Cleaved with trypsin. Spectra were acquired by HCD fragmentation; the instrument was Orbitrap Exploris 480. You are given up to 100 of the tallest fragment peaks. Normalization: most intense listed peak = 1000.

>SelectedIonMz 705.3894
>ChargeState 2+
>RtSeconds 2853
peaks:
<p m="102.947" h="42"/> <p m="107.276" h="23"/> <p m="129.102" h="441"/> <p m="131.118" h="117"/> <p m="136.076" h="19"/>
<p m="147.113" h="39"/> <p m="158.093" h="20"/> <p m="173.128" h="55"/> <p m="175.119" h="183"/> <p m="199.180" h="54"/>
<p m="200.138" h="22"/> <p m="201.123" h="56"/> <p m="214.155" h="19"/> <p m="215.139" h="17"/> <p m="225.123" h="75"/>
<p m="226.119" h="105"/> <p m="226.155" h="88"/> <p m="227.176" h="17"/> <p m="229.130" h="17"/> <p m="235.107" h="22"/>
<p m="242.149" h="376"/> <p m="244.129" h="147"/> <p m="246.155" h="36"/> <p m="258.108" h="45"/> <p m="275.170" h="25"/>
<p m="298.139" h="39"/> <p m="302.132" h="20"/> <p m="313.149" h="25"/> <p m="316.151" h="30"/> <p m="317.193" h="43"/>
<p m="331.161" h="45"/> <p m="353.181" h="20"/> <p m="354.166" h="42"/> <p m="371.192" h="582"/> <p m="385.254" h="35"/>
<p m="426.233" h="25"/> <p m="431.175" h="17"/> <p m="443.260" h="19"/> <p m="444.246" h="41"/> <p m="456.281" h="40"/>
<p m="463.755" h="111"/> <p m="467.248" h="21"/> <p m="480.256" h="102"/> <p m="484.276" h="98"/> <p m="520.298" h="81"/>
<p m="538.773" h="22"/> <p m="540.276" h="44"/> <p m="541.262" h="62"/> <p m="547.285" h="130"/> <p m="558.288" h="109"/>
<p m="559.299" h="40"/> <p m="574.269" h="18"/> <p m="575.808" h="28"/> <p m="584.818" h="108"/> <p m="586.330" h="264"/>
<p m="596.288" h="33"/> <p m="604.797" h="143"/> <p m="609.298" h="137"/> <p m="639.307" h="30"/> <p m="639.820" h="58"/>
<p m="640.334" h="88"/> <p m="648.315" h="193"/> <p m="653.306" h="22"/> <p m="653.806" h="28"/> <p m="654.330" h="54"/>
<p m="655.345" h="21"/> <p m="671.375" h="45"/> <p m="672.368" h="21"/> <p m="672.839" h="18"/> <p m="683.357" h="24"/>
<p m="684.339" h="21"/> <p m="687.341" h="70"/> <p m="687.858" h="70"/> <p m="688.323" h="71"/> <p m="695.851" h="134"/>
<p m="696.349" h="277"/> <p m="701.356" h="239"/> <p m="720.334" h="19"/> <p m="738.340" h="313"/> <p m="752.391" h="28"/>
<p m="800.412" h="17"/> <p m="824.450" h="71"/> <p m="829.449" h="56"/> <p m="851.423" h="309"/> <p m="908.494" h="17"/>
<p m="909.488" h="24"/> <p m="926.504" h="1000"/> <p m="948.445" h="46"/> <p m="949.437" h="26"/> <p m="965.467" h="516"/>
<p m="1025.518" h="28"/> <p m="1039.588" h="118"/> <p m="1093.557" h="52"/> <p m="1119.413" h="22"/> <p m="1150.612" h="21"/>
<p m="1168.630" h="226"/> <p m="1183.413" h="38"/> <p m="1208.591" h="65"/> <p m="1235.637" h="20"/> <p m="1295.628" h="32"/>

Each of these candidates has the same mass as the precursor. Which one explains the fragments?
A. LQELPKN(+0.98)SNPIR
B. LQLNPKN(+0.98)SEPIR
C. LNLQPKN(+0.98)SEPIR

Answer: A (LQELPKN(+0.98)SNPIR). Matched b and y ions stand at 16 for A, 6 for B and 3 for C.

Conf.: 0.99
Annotated peaks: 158.093 y1-NH3; 175.119 y1; 214.155 a2; 225.123 b2-NH3; 226.155 int. PK; 242.149 b2; 244.129 int. KN(+0.98); 258.108 int. QE; 313.149 int. KN(+0.98)S-H2O; 331.161 int. KN(+0.98)S; 353.181 b3-H2O; 354.166 b3-NH3; 371.192 b3; 385.254 y3; 456.281 a4; 463.755 y8^2; 467.248 b4-NH3; 484.276 b4; 520.298 y9^2; 575.808 y10-H2O^2; 584.818 y10^2; 586.330 y5; 639.307 int. PKN(+0.98)SNP; 640.334 y11-NH3^2; 701.356 y6; 824.450 b7; 829.449 y7; 908.494 y8-H2O; 926.504 y8; 1025.518 b9; 1039.588 y9; 1150.612 y10-H2O; 1168.630 y10